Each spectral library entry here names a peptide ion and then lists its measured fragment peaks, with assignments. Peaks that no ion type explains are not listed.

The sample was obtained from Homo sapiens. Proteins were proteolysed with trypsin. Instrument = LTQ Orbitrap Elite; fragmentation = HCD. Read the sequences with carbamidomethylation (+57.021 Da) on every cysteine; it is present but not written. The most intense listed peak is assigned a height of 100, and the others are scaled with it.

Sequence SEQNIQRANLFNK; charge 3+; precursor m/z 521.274
120.08 39 imm. F
129.10 55 y1-H2O
130.09 19 y1-NH3
147.11 27 y1
189.09 100 a2
217.08 44 b2
243.11 10 internal QN
243.14 5 y2-H2O
244.13 15 y2-NH3
261.16 37 y2
345.14 7 b3
408.23 15 y3
431.75 7 y7++
470.25 6 internal QRAN
487.26 8 y8-NH3++
495.78 24 y8++
552.32 19 y9++
600.82 6 y10-NH3++
609.34 30 y10++
651.34 5 b11++
664.86 34 y11-NH3++
673.37 32 y11++
706.39 5 y6
729.38 5 y12-NH3++
973.52 8 y8-NH3
990.54 8 y8
Estimated confidence: 0.99